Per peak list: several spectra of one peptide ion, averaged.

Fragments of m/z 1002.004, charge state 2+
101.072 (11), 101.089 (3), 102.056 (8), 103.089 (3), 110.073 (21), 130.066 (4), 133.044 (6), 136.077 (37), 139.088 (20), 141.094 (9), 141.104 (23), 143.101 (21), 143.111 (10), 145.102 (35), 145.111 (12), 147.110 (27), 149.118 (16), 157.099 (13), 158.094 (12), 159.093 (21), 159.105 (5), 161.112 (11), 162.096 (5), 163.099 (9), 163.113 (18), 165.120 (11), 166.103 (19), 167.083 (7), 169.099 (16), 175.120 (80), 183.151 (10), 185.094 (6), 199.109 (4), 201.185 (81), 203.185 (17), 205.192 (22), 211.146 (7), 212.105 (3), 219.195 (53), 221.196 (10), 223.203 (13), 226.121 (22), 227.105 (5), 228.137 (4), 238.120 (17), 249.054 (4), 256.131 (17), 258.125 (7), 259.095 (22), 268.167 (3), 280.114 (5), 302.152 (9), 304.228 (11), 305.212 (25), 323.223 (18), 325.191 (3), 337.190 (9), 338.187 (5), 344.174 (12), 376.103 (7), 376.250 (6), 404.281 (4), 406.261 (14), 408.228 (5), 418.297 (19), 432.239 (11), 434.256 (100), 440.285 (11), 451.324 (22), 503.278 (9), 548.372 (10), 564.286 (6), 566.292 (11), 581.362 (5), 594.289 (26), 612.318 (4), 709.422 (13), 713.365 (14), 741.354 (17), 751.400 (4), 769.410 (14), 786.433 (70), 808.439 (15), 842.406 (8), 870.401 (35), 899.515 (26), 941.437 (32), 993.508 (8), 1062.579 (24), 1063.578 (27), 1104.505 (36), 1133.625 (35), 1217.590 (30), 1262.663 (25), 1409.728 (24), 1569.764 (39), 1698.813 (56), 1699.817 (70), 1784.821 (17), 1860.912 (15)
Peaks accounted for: imm. E 102.056; imm. C(cam) 133.044; imm. Y 136.077; PA-28 internal 141.104; y1-17 158.094; imm. W 159.093; PA internal 169.099; y1 175.120; LP-28 internal 183.151; LP internal 211.146; PAS-18 internal 238.120; PAS internal 256.131; AW internal 258.125; intact tag 305.212; y2-17 344.174; a1 406.261; y3 432.239; b1 434.256; a2 566.292; b2 594.289; PASVAW internal 612.318; a3 713.365; b3 741.354; y7-17 769.410; y7 786.433; a4 842.406; b4 870.401; y8 899.515; b5 941.437; precursor-17^2 993.508; y9 1062.579; y9+i 1063.578; b6 1104.505; y10 1133.625; b7 1217.590; y11 1262.663; y12 1409.728; y13 1569.764
Interpretation: [iTRAQ8plex]-EC[Carbamidomethyl]FEAYLPASVAWR - 99%
Molecular formula: C85[13C]7H135N22[15N]O25S
Cleavages seen: 9 of 13
Source protein: Asparagine synthetase B [glutamine-hydrolyzing] (asnB, P22106)
Position in protein: 435-448
Taxon: Escherichia coli
Order not fixed by the main ion series: P8-V11, A12-W13

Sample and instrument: Sample origin: Escherichia coli. Fragmentation used: HCD.